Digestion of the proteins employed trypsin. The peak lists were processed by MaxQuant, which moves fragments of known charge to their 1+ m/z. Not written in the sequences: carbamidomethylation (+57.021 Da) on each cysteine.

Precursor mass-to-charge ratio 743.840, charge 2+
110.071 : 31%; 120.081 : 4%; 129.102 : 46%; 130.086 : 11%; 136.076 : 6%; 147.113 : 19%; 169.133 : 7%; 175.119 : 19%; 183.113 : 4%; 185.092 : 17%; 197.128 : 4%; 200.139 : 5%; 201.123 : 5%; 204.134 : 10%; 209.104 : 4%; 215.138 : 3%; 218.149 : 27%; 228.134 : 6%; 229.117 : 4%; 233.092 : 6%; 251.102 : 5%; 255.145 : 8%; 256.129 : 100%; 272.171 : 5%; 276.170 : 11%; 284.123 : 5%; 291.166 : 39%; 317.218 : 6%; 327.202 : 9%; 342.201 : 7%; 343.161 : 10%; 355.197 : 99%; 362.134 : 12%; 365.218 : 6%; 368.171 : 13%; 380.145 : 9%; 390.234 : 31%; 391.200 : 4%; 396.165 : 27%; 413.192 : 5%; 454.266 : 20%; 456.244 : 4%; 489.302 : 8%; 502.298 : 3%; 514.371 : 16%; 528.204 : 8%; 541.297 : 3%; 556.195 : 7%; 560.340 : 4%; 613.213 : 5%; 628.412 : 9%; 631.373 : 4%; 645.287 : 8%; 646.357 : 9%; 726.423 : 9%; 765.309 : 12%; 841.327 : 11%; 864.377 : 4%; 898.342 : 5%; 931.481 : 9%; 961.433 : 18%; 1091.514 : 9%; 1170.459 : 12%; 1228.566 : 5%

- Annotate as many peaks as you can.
  y1 147.11
y2 218.15
y3 317.22
y5 502.30
y10 931.48
y11 1091.51
y12 1228.57
b3 396.17
b4 556.20
b5 613.21
b7 841.33
b8 898.34
b11 1170.46
y1-H2O 129.10
y1-NH3 130.09
y2-H2O 200.14
y2-NH3 201.12
a3 368.17
a4 528.20
internal GEVG 343.16
imm H 110.07
imm F 120.08

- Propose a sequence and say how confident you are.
  (-17.03)-QFHCGEVGSGQVAK 0.99

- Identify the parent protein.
  3-hydroxyisobutyrate dehydrogenase (LOC118264573, A0A9R0CXU1, Spodoptera frugiperda), residues 178 to 191; number of other genes with the same peptide: 1.

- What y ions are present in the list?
  y1, y2, y3, y5, y10, y11 and y12.

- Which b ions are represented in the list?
  b3, b4, b5, b7, b8 and b11.

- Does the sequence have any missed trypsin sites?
  None.